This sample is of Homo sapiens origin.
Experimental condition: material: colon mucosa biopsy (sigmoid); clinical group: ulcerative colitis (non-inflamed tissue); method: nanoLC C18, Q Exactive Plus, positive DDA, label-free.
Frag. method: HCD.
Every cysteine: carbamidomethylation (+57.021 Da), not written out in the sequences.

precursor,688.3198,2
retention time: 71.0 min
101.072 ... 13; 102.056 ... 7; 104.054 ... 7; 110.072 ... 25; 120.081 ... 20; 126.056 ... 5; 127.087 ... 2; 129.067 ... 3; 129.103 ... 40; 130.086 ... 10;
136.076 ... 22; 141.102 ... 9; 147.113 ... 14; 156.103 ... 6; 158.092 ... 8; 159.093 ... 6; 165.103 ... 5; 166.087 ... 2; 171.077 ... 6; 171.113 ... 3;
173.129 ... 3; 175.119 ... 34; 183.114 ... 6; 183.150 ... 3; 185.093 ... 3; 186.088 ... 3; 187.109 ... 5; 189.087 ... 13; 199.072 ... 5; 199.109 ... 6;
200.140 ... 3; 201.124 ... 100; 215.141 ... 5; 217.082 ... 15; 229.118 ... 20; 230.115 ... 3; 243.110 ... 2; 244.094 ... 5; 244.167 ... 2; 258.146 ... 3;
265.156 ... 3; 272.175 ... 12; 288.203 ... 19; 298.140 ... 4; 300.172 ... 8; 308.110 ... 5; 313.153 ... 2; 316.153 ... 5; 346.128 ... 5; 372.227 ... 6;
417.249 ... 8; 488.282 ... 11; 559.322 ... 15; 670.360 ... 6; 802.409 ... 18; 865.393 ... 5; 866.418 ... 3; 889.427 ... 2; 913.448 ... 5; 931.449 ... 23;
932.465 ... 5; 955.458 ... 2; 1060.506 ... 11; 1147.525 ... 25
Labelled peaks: 101.072 is immonium Q, 102.056 is immonium E, 158.092 is y1-NH3+, 175.119 is y1+, 189.087 is internal SE-CO, 199.072 is internal SE-H2O, 201.124 is a2+, 217.082 is internal SE, 229.118 is b2+, 244.094 is internal DQ, 288.203 is y2+, 298.140 is b3-H2O+, 316.153 is b3+, 346.128 is internal SEE, 417.249 is y3+, 488.282 is y4+, 559.322 is y5+, 670.360 is y6-NH3+, 802.409 is y7+, 913.448 is y8-H2O+, 931.449 is y8+, 1147.525 is y10+
Peptide candidates:
* DISEEDQAAELR [near certain]
Modified residues: none
Formula: C55H90N16O25
Calculated mass: 1374.6263 Da
Mass error: -0.9 ppm
Bond coverage: 9 of 11
Neutral mass: 1374.625 Da
Order not shown by the fragments: D1-I2, D6-Q7